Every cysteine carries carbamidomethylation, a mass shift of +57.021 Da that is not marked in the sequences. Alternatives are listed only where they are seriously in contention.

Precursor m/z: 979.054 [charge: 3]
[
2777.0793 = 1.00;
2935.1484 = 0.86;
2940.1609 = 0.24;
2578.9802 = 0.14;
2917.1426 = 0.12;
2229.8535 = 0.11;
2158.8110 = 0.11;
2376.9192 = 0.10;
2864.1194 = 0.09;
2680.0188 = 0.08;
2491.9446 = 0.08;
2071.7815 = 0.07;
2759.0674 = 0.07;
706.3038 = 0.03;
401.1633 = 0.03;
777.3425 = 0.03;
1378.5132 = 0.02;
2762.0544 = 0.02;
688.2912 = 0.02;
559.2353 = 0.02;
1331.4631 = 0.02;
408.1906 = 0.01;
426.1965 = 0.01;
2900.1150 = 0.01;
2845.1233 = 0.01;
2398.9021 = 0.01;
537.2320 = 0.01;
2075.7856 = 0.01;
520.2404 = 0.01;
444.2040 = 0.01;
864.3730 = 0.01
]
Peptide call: ASPTSDFASPTYDLISSGCCQDETCK and a potassium ion in place of a proton (+37.956 Da), position not fixed by the fragments
Certainty: 0.90
Source protein: CUB and zona pellucida-like domain-containing protein 1 (Cuzd1, P70412); Species: Mus musculus; Observed mass: 2934.140 Da
Peak assignments: 401.1633 int. PTSD; 408.1906 y3; 426.1965 b5-H2O; 444.2040 b5; 537.2320 y4; 559.2353 b6; 688.2912 b7-H2O; 706.3038 b7; 777.3425 b8; 864.3730 b9; 1331.4631 y11; 1378.5132 b13; 2071.7815 y17; 2158.8110 y18; 2229.8535 y19; 2376.9192 y20; 2398.9021 b22; 2491.9446 y21; 2578.9802 y22; 2680.0188 y23; 2759.0674 y24-H2O; 2777.0793 y24; 2864.1194 y25; 2935.1484 parent

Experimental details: Organism: Mus musculus. Experimental condition: material: sperm from caudal epididymis; time: 8 weeks old; multiplexed genotypes: Tmem232 knockout and wild type. Digest: trypsin. The instrument in this experiment was timsTOF Pro. Charge deconvolution was applied to those fragments whose charge was readable.